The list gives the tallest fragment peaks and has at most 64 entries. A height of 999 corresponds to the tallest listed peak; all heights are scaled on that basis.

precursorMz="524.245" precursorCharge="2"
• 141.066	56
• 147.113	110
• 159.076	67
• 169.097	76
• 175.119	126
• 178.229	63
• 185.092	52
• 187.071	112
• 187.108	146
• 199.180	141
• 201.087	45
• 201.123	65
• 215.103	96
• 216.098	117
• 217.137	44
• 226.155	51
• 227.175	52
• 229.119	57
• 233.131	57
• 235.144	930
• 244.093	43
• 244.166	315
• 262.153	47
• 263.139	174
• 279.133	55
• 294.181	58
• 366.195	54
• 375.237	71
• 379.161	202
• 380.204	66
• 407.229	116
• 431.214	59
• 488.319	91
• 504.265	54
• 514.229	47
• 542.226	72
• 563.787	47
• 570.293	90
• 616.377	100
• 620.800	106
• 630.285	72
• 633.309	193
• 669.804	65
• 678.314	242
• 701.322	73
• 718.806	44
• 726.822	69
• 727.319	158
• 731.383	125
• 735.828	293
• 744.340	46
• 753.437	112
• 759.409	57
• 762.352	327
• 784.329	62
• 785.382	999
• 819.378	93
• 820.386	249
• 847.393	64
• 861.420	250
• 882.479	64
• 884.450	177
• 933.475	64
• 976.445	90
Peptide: ADVEEELDK [0.99]
Modifications: none | Theoretical neutral mass: 1046.4768 Da | Share of listed intensity explained: 16% | Bonds covered: 6 of 8 | Protein: Ankyrin repeat domain-containing protein 11 (Ankrd11, E9Q4F7) | Position in protein: 1408-1416 | Taxon: Mus musculus | Measured neutral mass: 1046.475 Da
Identified fragments:
  147.113 y1
  159.076 a2
  187.071 b2
  431.214 y7++
  504.265 y4
  633.309 y5
  744.340 y6-H2O
  762.352 y6
  861.420 y7
  976.445 y8
Probably co-isolated: YVSQYYPK/2 at m/z 524.26, with y2 244.166, b2 263.139, y3 407.229, y4 570.293, y6 785.382, y7 884.450

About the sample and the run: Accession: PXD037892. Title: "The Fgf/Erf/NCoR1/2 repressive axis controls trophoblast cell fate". The analysed material came from Mus musculus. The digestion used trypsin. Fragment ions were generated by HCD.